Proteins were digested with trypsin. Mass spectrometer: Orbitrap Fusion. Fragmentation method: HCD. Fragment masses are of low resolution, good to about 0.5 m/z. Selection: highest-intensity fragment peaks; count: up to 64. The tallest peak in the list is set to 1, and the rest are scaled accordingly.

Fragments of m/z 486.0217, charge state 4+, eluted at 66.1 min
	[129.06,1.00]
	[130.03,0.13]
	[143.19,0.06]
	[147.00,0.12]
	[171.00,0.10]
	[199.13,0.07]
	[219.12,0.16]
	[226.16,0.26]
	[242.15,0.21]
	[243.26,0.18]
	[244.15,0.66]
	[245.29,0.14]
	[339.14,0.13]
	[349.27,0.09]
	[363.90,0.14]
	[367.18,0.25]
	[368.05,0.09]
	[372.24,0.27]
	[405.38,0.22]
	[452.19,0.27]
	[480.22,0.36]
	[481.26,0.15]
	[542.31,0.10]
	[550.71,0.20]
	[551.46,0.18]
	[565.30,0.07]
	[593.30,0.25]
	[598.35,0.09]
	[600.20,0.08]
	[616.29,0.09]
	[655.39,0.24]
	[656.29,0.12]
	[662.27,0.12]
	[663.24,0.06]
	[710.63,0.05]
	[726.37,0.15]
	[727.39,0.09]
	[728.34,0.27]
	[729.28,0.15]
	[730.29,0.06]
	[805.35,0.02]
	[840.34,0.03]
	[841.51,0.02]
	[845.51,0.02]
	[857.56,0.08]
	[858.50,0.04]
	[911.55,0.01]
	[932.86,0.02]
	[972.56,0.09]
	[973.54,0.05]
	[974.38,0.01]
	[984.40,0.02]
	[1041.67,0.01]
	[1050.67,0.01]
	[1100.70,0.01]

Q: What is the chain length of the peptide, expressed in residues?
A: Peptide length = 18 residues.

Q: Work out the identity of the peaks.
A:
ion	m/z
b2	129.06
y1	147.00
y2-H2O	226.16
y2	244.15
a4	339.14
y7^2	363.90
b4	367.18
y3	372.24
y11^3	405.38
a5	452.19
b5	480.22
b5+i	481.26
y10^2	550.71
b6	593.30
y5	598.35
y6	655.39
y6+i	656.29
y7	726.37
y7+i	727.39
b7	728.34
b7+i	729.28
y8	857.56
y8+i	858.50
y9	972.56
y9+i	973.54
y10	1100.70

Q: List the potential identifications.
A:
  AGTHILC(+31.99)IKDMAGLLKPK [90%]